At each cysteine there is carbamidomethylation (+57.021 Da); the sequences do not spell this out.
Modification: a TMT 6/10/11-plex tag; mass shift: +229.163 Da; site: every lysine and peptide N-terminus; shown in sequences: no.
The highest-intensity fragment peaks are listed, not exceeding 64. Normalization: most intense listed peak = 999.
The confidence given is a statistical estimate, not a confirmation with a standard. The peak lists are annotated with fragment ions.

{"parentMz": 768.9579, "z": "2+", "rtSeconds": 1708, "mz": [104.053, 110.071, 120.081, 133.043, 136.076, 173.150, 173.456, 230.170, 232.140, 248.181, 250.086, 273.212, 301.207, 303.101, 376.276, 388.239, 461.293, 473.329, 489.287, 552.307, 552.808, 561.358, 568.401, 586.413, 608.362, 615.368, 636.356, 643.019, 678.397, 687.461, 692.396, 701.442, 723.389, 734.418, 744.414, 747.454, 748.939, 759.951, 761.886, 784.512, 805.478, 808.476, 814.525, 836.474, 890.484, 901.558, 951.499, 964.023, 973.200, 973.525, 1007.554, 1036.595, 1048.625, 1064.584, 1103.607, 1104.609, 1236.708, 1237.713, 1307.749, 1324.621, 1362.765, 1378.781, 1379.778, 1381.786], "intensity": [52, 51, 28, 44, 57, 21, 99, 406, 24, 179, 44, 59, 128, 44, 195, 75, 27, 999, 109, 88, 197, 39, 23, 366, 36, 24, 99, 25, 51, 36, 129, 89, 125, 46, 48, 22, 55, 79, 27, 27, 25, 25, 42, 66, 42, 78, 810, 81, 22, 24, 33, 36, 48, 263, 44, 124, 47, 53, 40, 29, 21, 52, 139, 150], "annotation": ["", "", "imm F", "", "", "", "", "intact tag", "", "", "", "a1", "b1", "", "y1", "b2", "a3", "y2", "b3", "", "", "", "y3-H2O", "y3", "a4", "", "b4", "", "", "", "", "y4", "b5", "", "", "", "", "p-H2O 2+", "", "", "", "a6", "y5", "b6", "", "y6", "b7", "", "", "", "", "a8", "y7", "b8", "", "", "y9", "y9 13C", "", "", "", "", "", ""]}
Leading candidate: ASTFSLDIPK 99%
Mods: only the fixed ones
Chemical formula: C65[13C]8H119N13[15N]2O20
Monoisotopic mass: 1535.8965 Da
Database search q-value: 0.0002
Protein: Cilia- and flagella-associated protein 44 (CFAP44, Q96MT7)
Position in protein: 1329-1338
Taxon: Homo sapiens

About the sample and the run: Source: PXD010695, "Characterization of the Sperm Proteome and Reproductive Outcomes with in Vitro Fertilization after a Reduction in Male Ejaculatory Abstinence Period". The origin of the sample is Homo sapiens. Sample details: material: sperm from semen; clinical group: normal. Digestion protease: trypsin. How were the spectra acquired? On Orbitrap Fusion, using HCD.